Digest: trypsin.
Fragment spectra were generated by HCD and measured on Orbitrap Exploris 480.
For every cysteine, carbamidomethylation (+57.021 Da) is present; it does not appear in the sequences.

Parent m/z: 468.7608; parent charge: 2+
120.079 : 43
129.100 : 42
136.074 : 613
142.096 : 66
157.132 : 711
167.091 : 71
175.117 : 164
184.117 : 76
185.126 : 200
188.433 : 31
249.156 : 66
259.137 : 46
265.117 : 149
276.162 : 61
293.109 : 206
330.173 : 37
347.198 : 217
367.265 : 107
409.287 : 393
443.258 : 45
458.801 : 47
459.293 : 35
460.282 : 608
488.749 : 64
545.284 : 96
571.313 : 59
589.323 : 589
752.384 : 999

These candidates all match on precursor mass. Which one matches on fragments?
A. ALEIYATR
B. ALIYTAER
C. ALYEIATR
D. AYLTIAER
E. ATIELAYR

(C)

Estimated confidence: 99%
Fragment assignments:
m/z 136.074: imm. Y
m/z 157.132: a2
m/z 175.117: y1
m/z 185.126: b2
m/z 259.137: y2-NH3
m/z 265.117: internal YE-CO
m/z 276.162: y2
m/z 293.109: internal YE
m/z 330.173: y3-NH3
m/z 347.198: y3
m/z 443.258: y4-NH3
m/z 460.282: y4
m/z 571.313: y5-H2O
m/z 589.323: y5
m/z 752.384: y6